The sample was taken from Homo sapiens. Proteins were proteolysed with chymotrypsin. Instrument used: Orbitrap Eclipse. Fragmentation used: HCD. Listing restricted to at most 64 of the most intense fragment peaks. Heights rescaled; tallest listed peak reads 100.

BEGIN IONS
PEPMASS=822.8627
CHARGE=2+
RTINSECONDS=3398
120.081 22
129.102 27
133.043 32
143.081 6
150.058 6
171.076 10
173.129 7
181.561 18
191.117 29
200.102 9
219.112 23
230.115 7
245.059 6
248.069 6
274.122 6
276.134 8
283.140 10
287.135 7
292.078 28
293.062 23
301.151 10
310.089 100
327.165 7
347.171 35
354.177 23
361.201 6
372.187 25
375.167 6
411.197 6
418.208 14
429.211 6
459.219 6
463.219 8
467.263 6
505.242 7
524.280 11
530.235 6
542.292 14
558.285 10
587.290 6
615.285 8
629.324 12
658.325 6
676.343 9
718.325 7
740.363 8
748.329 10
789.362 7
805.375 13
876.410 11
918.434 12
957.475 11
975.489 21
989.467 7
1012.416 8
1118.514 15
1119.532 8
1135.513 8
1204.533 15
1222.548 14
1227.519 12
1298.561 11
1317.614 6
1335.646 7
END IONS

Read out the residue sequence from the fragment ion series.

For precursor m/z 822.8627 and charge 2+: neutral mass 1643.711 Da.

In the y series, reading runs from the C-terminus and begins at water plus a proton (19.018):
y1 150.058: +131.040 = M
y2 310.089: +160.031 = C(+57.02)
y? 1012.416: +702.327 = unidentified residues
y? 1227.519: +215.103 = tentatively N + T, or Q + S, order unknown
y? 1298.561: +71.042 = A
Between the last y ion and the whole peptide (MH+): 346.16 = unidentified residues

Here is the b series, read from the N-terminus and starting from a proton (1.007):
b2 219.112: +218.105 = tentatively A + F, order unknown
b3 347.171: +128.059 = Q
b4 418.208: +71.037 = A
b5 505.242: +87.034 = S
b7 748.329: +243.087 = tentatively D + Q, or E + N, or G + W, order unknown
b8 876.410: +128.081 = K
b9 975.489: +99.079 = V
b10 1135.513: +160.024 = C(+57.02)
b11 1222.548: +87.035 = S
b12 1335.646: +113.098 = L/I
Final b -> MH+ less water: 291.06 = tentatively C(+57.02) + M, order unknown

b 505.242 plus y 1012.416 differs from the neutral mass plus two protons by 128.07 = Q
b 748.329 plus y 1012.416 differs from the neutral mass plus two protons by 115.02 = D

So far the sequence reads [218.105 Da]QASQDKVC[+57.0215]SLC[+57.0215]M, with masses in place of the unread parts. Leu and Ile weigh the same, so both are written L.

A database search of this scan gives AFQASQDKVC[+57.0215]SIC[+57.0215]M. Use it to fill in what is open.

Gap 218.105 -> AF (218.106)
Whole peptide: calculated 1643.711 Da, measured 1643.711.

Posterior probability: 99%
Fragment annotation:
* 150.06 = y1
* 310.09 = y2
* 1012.42 = y8
* 1227.52 = y10
* 1298.56 = y11
* 219.11 = b2
* 347.17 = b3
* 418.21 = b4
* 505.24 = b5
* 748.33 = b7
* 876.41 = b8
* 975.49 = b9
* 1135.51 = b10
* 1222.55 = b11
* 1335.65 = b12
* 292.08 = y2-18
* 615.29 = b6-18
* 957.48 = b9-18
* 1204.53 = b11-18
* 1317.61 = b12-18
* 191.12 = a2
* 200.10 = QA internal
* 248.07 = C[+57.0215]S internal
* 274.12 = IC[+57.0215] internal
* 276.13 = FQ internal
* 287.14 = QAS internal
* 372.19 = QDK internal
* 459.22 = SQDK internal
* 120.08 = imm. F
* 133.04 = imm. C(cam)